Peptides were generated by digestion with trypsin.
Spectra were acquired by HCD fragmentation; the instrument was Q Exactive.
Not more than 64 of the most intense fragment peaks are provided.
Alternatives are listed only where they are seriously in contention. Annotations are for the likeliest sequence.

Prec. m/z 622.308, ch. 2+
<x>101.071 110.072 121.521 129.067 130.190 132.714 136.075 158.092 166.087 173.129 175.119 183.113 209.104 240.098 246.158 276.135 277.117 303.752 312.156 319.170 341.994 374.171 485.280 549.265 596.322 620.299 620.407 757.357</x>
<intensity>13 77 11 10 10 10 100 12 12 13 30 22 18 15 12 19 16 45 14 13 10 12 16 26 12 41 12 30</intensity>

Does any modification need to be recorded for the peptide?
Yes, list cyclisation to pyroglutamate on the N-terminus.

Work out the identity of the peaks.
imm. Q: 101.071
imm. H: 110.072
imm. Y: 136.075
y1-NH3: 158.092
y1: 175.119
a2: 183.113
internal HA: 209.104
y3: 319.170
b3: 374.171
y5: 549.265
y6: 620.299
y7: 757.357

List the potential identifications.
(pyro)-QVYLHATEGSR
Probability correct: 0.99
Not ruled out: none found

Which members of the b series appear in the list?
b3.

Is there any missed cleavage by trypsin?
No missed cleavages.

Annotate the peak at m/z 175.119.
At m/z 175.119: y1, corresponding to the last residue (R), charge 1+.

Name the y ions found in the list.
y1, y3, y5, y6 and y7.